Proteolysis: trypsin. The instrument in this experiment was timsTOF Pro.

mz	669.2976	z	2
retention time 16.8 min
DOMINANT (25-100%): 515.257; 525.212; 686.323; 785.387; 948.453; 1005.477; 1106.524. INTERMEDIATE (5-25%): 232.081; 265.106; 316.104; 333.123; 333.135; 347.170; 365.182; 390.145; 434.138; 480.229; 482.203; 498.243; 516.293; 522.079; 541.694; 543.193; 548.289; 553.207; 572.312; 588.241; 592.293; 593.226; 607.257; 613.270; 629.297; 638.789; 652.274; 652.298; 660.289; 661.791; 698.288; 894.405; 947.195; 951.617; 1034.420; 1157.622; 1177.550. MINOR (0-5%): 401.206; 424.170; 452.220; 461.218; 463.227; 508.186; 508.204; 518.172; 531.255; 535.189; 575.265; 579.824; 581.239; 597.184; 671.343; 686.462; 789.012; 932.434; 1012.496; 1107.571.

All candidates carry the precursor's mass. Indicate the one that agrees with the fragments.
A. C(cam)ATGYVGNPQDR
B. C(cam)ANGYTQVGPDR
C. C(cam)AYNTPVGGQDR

A - C(cam)ATGYVGNPQDR. b and y ions matched to peaks: 12 for A, 3 for B and 2 for C.

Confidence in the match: 0.99
Fragment matches: 686.32 y6 | 1005.48 y9 | 785.39 y7 | 1106.52 y10 | 515.26 y4 | 948.45 y8 | 525.21 a5 | 1177.55 y11 | 629.30 y5 | 652.27 b6 | 390.15 b4 | 333.12 b3 | 553.21 b5 | 660.29 precursor-H2O++ | 535.19 b5-H2O